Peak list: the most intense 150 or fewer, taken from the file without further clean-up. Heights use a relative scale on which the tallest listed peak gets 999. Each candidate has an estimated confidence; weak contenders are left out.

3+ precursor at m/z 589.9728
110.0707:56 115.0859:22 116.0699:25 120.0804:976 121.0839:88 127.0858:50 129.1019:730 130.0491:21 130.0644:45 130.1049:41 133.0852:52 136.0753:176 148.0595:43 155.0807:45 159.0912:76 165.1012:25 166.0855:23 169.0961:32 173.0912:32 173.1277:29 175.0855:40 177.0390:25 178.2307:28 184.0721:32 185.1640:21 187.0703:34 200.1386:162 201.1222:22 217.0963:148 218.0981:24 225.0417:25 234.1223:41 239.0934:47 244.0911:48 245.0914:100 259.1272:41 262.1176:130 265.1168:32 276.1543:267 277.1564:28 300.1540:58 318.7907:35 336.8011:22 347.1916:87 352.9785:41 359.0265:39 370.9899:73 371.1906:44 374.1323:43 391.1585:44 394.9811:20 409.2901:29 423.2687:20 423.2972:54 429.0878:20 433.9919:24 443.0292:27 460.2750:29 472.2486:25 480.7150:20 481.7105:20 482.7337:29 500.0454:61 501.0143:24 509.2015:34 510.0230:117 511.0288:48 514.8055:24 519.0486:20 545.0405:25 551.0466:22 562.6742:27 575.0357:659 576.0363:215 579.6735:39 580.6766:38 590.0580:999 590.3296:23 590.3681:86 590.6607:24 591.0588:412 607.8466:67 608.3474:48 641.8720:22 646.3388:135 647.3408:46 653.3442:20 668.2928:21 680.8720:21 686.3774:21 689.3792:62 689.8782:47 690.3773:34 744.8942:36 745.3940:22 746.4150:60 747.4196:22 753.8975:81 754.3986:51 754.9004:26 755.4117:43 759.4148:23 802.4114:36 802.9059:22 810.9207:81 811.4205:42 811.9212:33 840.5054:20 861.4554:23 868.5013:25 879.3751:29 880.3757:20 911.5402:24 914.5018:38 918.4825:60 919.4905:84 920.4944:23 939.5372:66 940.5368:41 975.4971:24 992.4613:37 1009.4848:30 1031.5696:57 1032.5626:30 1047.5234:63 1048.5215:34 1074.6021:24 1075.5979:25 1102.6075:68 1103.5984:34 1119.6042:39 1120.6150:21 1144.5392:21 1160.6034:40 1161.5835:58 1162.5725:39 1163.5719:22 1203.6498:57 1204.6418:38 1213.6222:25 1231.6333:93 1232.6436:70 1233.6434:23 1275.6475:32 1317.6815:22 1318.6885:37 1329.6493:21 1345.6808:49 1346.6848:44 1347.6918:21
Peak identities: 120.08 = F immonium, 121.08 = F immonium isotope, 130.05 = y1-H2O, 136.08 = Y immonium, 148.06 = y1, 159.09 = W immonium, 234.12 = a2, 245.09 = b2-NH3, 259.13 = y2-NH3, 262.12 = b2, 276.15 = y2, 277.16 = y2 isotope, 300.15 = IGE internal, 347.19 = y3, 371.19 = GELA internal, 374.13 = b3-NH3, 391.16 = b3, 460.28 = y4, 514.81 = y9++, 607.85 = y10++, 608.35 = y10++ isotope, 646.34 = y6, 647.34 = y6 isotope, 689.38 = y11++, 689.88 = y11++ isotope, 690.38 = y11++ 2nd isotope, 744.89 = y12-H2O++, 745.39 = y12-H2O++ isotope, 753.90 = y12++, 754.40 = y12++ isotope, 754.90 = y12++ 2nd isotope, 759.41 = y7, 802.41 = b13-NH3++, 802.91 = b13-NH3++ isotope, 810.92 = b13++, 811.42 = b13++ isotope, 811.92 = b13++ 2nd isotope, 879.38 = b6-NH3, 880.38 = b6-NH3 isotope, 992.46 = b7-NH3, 1009.48 = b7, 1161.58 = b9-H2O, 1162.57 = b9-NH3, 1163.57 = b9-NH3 isotope
Putative peptide: FNEYWRLIGELAKE (prob. 99%)
Modified residues: none | Calculated monoisotopic mass: 1766.8992 Da | Mass error: -1.5 ppm | Intensity explained: 33% | Bond coverage: 10 of 13 | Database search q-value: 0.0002 | Source protein: Protein S100-A13 (S100A13, Q99584) | Position in protein: 73-86

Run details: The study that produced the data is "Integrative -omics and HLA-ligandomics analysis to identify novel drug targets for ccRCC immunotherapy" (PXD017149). Sample origin: Homo sapiens. Sample conditions: material: tumor tissue; clinical group: clear cell renal cell carcinoma; extract: HLA class II peptides (Tü39 and L243 immunoprecipitation). No protease digestion was performed before the peptides were measured. Precursors were fragmented using HCD; instrument: LTQ Orbitrap.